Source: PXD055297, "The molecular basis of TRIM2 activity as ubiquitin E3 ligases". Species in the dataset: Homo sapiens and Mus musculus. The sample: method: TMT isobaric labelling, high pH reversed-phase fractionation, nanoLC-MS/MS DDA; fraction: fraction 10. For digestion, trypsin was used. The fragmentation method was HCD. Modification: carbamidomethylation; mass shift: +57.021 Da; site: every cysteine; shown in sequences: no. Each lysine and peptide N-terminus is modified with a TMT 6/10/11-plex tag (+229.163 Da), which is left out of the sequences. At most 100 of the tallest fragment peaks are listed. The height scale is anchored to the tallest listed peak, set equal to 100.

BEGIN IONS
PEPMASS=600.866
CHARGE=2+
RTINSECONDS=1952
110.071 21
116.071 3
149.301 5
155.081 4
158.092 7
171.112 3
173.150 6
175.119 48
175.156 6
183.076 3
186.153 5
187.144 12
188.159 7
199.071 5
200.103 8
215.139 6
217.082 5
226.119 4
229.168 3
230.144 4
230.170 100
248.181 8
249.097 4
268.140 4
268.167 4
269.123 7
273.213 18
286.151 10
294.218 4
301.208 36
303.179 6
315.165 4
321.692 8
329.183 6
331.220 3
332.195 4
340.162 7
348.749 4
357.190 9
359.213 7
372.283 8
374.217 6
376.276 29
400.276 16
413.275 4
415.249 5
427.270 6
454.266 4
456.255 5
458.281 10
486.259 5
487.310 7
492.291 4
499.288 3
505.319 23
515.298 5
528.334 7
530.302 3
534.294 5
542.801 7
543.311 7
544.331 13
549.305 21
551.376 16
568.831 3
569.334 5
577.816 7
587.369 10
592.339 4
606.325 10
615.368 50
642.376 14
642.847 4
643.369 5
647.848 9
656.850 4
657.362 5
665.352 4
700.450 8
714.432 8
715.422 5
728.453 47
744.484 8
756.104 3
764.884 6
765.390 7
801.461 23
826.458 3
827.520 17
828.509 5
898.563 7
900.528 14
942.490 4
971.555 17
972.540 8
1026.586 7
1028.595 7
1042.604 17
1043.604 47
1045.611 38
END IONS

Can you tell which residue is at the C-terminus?
Residue: arginine (R).

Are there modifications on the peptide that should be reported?
Modifications to report: none.

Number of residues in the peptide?
10 amino acid residues.

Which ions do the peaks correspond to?
175.119 -> y(1) +R, 303.179 -> y(2) +Q, 374.217 -> y(3) +A, 714.432 -> y(7), 801.461 -> y(8) +S, 900.528 -> y(9) +V, 301.208 -> b(1) +A, 400.276 -> b(2) +V, 487.310 -> b(3) +S, 544.331 -> b(4) +G, 615.368 -> b(5) +A, 728.453 -> b(6) +I, 827.520 -> b(7) +V, 898.563 -> b(8) +A, 158.092 -> y(1)-NH3, 286.151 -> y(2)-NH3, 357.190 -> y(3)-NH3, 456.255 -> y(4)-NH3, 273.213 -> a(1), 372.283 -> a(2), 587.369 -> a(5), 315.165 -> int(VSGA), 329.183 -> int(SGAI), 230.170 -> cleaved tag

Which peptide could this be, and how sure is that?
AVSGAIVAQR
Confidence: high

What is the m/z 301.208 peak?
m/z 301.208 corresponds to b(1), i.e. the first residue (A), charge 1+.

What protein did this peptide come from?
Pleckstrin homology domain-containing family A member 1 (PLEKHA1, Q9HB21, Homo sapiens), residues 283 to 292 (shared; other genes: 1).

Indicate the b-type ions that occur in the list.
b1, b2, b3, b4, b5, b6, b7 and b8.

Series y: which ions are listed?
y1, y2, y3, y7, y8 and y9.